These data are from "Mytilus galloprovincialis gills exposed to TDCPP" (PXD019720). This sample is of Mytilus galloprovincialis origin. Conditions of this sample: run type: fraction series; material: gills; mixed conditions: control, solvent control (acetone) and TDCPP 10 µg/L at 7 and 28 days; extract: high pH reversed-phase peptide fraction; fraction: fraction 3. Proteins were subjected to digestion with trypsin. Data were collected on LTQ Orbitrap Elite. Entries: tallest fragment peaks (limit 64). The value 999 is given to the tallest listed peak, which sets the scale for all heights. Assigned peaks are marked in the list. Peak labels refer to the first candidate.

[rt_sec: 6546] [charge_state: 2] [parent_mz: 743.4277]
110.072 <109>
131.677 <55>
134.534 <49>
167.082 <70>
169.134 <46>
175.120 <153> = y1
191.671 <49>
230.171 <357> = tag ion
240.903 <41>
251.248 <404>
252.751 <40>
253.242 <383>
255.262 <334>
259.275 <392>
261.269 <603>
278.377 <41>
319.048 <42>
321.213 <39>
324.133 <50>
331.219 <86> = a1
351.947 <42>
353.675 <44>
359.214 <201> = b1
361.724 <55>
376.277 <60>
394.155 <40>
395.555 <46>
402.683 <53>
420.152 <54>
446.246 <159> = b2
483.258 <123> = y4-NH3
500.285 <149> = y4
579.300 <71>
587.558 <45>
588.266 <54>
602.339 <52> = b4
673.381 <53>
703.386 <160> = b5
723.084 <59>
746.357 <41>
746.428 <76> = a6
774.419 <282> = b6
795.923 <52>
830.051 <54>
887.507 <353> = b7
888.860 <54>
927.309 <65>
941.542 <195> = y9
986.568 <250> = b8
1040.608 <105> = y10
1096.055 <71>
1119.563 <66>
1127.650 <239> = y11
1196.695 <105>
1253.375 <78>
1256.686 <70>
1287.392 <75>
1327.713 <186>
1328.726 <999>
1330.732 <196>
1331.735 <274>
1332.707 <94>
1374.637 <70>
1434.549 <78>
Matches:
* [+229.1629]-ESVGTALVPVER (prob. 99%)
PTMs: a TMT 6/10/11-plex tag on the N-terminus
Monoisotopic mass: 1484.8401 Da
Error: +0.5 ppm
Share of listed intensity explained: 33%
Backbone bonds with an ion: 9 of 11
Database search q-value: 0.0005
Stretches of unproven order: P9-E11